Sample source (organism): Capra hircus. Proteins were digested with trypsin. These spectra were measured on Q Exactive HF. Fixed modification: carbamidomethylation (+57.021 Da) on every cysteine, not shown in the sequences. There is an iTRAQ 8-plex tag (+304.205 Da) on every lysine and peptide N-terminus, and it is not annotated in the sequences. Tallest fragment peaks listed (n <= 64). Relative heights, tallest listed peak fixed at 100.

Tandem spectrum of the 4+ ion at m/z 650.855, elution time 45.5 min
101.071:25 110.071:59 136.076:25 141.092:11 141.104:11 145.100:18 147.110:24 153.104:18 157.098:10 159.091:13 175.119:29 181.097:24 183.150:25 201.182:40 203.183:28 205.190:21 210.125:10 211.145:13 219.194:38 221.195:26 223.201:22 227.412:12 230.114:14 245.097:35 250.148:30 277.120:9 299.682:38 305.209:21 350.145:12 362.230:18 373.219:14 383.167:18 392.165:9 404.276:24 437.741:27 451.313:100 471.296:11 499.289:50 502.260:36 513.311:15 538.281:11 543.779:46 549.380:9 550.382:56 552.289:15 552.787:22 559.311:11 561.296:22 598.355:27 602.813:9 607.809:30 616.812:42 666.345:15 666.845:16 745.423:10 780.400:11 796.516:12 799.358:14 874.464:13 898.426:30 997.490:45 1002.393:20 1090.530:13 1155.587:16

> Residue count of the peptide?
Number of residues: 18.

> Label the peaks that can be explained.
451.313	y1
110.071	imm(H)
550.382	y2
499.289	b2
543.779	b7-H2O^2+
616.812	b8^2+
299.682	b3^2+
502.260	b6^2+
250.148	b2^2+
607.809	b8-H2O^2+
598.355	b3
437.741	b5^2+
101.071	imm(Q)
552.787	b7^2+
305.209	intact tag
362.230	b1
666.845	b9^2+ M+1
666.345	b9^2+
373.219	b4^2+
874.464	b5
796.516	y4
471.296	a2
745.423	b4

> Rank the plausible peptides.
* GHVFEETQVAGTPM(ox)FVVK (0.99)

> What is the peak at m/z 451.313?
Ion y1 is the peak at m/z 451.313: the last residue (K), charge 1+.